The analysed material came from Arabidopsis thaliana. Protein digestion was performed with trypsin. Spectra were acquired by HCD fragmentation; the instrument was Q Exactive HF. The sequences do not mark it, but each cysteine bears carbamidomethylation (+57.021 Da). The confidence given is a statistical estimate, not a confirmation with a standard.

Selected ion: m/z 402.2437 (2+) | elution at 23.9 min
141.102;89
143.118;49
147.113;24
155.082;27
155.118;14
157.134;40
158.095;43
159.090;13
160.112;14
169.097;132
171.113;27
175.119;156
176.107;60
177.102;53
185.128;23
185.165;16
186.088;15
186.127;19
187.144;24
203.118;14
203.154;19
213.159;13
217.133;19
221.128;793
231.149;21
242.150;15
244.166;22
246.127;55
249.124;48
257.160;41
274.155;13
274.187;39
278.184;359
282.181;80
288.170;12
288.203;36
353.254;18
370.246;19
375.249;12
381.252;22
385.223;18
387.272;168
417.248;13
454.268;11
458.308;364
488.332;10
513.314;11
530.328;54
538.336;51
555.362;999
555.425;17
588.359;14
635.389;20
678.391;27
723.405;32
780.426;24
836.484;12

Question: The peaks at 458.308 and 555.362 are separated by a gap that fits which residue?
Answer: The spacing of 97.054 matches proline (P), whose residue mass is 97.053.

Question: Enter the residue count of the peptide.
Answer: 7 amino acid residues.

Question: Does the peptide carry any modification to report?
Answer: The answer is no.

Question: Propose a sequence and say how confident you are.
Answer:
1. TFPAIVR - 99%

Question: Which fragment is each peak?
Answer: 141.102 -> int. PA-CO | 157.134 -> int. AI-CO | 158.095 -> y(1)-NH3 | 169.097 -> int. PA | 175.119 -> y(1) | 185.128 -> int. AI | 185.165 -> int. IV-CO | 213.159 -> int. IV | 221.128 -> a(2) | 249.124 -> b(2) | 257.160 -> y(2)-NH3 | 274.187 -> y(2) | 278.184 -> y(5)^2 | 282.181 -> int. PAI | 370.246 -> y(3)-NH3 | 381.252 -> int. PAIV | 387.272 -> y(3) | 458.308 -> y(4) | 538.336 -> y(5)-NH3 | 555.362 -> y(5)

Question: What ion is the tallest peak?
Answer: The annotation at m/z 555.362 is y(5), which stands for the last 5 residues (PAIVR), charge 1+.